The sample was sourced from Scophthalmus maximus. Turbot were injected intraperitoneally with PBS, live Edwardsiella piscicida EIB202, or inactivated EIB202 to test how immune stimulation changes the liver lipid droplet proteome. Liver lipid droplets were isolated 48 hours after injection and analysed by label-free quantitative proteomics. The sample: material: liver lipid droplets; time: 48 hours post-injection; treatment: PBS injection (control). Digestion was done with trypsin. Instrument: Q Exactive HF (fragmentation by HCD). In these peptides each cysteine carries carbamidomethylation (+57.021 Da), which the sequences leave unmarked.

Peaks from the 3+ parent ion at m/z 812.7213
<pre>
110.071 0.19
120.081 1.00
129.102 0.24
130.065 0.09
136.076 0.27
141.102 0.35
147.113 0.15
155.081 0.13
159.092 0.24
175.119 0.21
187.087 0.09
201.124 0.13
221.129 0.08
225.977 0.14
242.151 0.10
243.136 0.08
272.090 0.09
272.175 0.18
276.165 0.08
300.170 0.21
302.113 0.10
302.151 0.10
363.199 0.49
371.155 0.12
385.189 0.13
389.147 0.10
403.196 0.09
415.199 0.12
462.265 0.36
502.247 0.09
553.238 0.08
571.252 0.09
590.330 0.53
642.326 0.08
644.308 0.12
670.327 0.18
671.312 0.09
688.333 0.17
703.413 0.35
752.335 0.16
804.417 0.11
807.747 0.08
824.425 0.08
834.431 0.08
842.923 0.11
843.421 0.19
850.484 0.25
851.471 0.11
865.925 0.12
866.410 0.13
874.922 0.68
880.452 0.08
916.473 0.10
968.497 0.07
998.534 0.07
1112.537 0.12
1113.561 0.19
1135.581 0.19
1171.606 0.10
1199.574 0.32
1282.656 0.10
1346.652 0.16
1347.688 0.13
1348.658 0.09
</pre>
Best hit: IWDSSVPGFTFSDM[Oxidation]FIQVSTR
Chance of being right: 0.99
Other candidates: n/a
Mods: oxidation on M14; Elemental formula: C111H162N26O34S; Monoisotopic mass: 2435.1467 Da; Explained intensity: 63%; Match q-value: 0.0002; Neutral mass: 2435.142 Da; Residues whose order the peaks leave open: I1-W2, S4-V6, P7-T10, D13-M14
Annotation:
120.081,Imm-F
155.081,internal PG
159.092,Imm-W
175.119,y_1
242.151,internal IQ
272.175,a_2
276.165,y_2
300.170,b_2
302.113,internal WD
302.151,internal PGF
363.199,y_3
389.147,internal WDS
403.196,internal PGFT
415.199,b_3
462.265,y_4
571.252,b_5-H2O
590.330,y_5
670.327,b_6-H2O
688.333,b_6
703.413,y_6
842.923,y_15-CH4SO++
843.421,y_15-CH4SO++ isotope
850.484,y_7
865.925,y_15-H2O++
866.410,y_15-NH3++
874.922,y_15++
1112.537,y_9
1135.581,y_10-CH4SO
1199.574,y_10
1346.652,y_11